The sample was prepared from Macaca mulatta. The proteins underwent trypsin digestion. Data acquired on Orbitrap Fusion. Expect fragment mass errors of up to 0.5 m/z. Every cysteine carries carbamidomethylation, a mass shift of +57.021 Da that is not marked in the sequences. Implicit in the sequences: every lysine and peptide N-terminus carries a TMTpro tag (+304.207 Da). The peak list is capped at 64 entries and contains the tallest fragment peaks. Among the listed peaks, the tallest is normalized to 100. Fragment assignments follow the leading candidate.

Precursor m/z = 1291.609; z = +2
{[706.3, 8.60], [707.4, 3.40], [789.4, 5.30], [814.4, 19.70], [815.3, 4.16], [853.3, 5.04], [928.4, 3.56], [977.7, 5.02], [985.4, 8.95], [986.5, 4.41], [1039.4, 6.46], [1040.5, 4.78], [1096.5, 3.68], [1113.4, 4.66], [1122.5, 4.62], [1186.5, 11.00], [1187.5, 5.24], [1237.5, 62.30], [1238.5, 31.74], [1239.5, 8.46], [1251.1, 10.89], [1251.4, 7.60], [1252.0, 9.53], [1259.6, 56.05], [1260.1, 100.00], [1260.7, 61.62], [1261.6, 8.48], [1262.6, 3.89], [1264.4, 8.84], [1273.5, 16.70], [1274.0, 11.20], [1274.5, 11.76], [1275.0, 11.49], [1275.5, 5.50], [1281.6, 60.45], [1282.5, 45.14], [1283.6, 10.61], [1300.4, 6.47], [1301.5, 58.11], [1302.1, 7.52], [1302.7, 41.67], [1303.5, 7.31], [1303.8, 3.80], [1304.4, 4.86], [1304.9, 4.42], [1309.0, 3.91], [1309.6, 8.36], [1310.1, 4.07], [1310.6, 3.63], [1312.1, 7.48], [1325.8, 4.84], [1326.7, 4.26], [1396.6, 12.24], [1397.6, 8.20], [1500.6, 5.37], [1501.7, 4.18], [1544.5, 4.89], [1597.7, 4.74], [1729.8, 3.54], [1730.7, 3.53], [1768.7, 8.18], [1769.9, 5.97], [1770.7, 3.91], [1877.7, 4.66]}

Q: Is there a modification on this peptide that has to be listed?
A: Yes, namely oxidation on M4.

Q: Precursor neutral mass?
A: The expression (m/z − 1.00728) × 2 evaluates to 2581.203 Da.

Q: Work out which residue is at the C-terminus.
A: It is arginine (R).

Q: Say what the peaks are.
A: 1281.6 = y(12) | 1301.5 = b(7) | 814.4 = y(7) | 1273.5 = a(7) | 1396.6 = y(13) | 1186.5 = b(6) | 985.4 = y(9) | 706.3 = b(3) | 1397.6 = y(13)+i | 1768.7 = b(12) | 1039.4 = b(5) | 1187.5 = b(6)+i | 853.3 = b(4) | 1040.5 = b(5)+i | 1597.7 = b(10) | 1113.4 = y(10) | 986.5 = y(9)+i | 815.3 = y(7)+i | 928.4 = y(8) | 1729.8 = y(15) | 1730.7 = y(15)+i | 707.4 = b(3)+i

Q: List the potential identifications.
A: CIQM(ox)WFDPAQGNPNEEVAR
Conf.: 0.99
Alternative assignments: n/a

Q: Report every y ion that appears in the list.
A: y7, y8, y9, y10, y12, y13 and y15.

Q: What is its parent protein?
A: Folate receptor alpha (FOLR1, F7BP60), residues 209 to 227.